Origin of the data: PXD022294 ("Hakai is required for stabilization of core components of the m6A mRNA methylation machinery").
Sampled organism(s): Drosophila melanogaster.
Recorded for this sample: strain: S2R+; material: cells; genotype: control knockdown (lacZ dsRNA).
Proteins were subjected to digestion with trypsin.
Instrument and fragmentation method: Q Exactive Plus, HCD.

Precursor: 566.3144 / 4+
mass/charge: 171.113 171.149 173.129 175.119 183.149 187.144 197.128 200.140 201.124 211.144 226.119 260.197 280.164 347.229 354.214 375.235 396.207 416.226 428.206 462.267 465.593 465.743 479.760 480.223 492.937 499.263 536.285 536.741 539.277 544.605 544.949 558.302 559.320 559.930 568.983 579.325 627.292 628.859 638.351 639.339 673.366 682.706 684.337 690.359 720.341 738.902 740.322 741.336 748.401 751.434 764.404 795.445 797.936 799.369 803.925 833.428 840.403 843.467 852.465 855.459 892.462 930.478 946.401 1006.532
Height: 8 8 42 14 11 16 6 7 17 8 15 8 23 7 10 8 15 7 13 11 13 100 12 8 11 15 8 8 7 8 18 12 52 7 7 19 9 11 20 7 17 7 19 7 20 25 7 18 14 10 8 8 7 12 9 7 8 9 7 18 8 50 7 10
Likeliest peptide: KAPQKPPSSVHVYGINPSTVR [firm, 99%]
PTMs: none
Formula: C101H164N30O29
Matched intensity: 29%
Bond coverage: 11 of 20
Order not shown by the fragments: K1-A2, P3-K5, P6-H11, T19-V20
What each peak is:
ion	m/z
y1	175.12
b2	200.14
y5++	280.16
internal PQK	354.21
y3	375.24
y4	462.27
b14+++	492.94
y5	559.32
b11++	579.33
b12++	628.86
y6	673.37
b14++	738.90
b15++	795.45
y8	843.47
b16++	852.47
y16++	855.46
y9	1006.53
Likely interfering peptide: RNVEGQDM[Oxidation]LYQSLK [z=3] - y2 260.20, y3 347.23, b4 499.26, y5 638.35, y6 751.43, b7 799.37, b8 946.40